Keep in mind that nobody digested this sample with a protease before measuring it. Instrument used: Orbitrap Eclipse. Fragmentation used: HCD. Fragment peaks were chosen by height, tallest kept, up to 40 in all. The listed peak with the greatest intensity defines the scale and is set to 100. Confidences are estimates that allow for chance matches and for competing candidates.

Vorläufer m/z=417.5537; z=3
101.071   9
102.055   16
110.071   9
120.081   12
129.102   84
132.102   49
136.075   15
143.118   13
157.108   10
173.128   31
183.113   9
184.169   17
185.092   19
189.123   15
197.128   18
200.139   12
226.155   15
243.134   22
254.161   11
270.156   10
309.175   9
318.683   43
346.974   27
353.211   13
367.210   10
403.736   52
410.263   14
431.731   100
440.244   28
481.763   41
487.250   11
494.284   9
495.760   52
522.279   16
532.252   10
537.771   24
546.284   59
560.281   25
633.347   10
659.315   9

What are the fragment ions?
101.071	immonium Q
102.055	immonium E
132.102	y1
243.134	y2-18
254.161	b2
270.156	b4^2
318.683	b5^2
367.210	b6^2
410.263	b3
431.731	b7^2
487.250	b8-17^2
495.760	b8^2
522.279	b4-17
560.281	b9^2

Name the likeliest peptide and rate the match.
RPREPPEQEL (secure, 99%)